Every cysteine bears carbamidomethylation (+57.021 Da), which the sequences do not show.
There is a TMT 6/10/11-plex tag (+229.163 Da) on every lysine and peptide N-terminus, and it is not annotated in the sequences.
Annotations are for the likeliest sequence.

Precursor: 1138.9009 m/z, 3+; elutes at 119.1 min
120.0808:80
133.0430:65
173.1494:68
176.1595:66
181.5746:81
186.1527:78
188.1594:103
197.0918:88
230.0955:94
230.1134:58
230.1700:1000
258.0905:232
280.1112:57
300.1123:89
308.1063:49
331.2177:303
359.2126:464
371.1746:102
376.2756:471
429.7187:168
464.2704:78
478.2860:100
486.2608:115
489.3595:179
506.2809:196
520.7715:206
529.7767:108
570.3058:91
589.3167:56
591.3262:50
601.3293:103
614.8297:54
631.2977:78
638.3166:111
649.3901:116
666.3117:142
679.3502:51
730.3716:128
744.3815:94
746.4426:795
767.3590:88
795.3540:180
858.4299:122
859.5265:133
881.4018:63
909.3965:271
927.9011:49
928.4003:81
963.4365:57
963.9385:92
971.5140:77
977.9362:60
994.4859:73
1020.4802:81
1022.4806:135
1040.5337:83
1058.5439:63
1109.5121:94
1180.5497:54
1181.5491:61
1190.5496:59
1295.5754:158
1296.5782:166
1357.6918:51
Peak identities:
imm(F)	120.0808
imm(C(cam))	133.0430
int. PC-CO	230.0955
int. TQ	230.1134
tag ion	230.1700
int. PC	258.0905
int. FC-CO	280.1112
int. FC	308.1063
a1	331.2177
b1	359.2126
int. LPC	371.1746
y1	376.2756
a2	478.2860
y2	489.3595
b2	506.2809
a3	638.3166
y3	649.3901
b3	666.3117
y4	746.4426
a4	767.3590
b4	795.3540
y5	859.5265
a5	881.4018
b5	909.3965
b13(2+)	927.9011
b13(2+) iso1	928.4003
a6	994.4859
b6	1022.4806
b7	1109.5121
b8	1180.5497
b8 iso1	1181.5491
b9	1295.5754
b9 iso1	1296.5782
Potential peptides:
1. EFCENLSADCRENVIM[Oxidation]TQILPCIK [99%]
Molecular formula: C139[13C]8H242N36[15N]2O46S4 | Monoisotopic mass: 3413.6857 Da | Error: -1.4 ppm | Explained intensity: 70% | Bonds covered: 15 of 23 | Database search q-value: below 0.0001 | Protein match: Serine/threonine-protein phosphatase 2A 65 kDa regulatory subunit A alpha isoform (Ppp2r1a, Q76MZ3) | Residues: 308-331 | Precursor neutral mass: 3413.681 Da | Stretches of unproven order: C10-N13, V14-I19

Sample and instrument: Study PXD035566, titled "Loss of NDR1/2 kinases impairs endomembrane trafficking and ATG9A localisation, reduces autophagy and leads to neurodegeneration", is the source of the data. The origin of the sample is Mus musculus. Sample conditions: strain: C57BL/6J background; material: hippocampus; time: postnatal day 20; extract: total proteome (phospho-enrichment flow-through), high-pH reversed-phase fraction; tmt mix: 5 control and 5 Ndr1/2 double knockout hippocampi; fraction: high-pH fraction 4. Enzymatic digestion was performed using trypsin. The measurements used Orbitrap Eclipse as the mass spectrometer and HCD for fragmentation.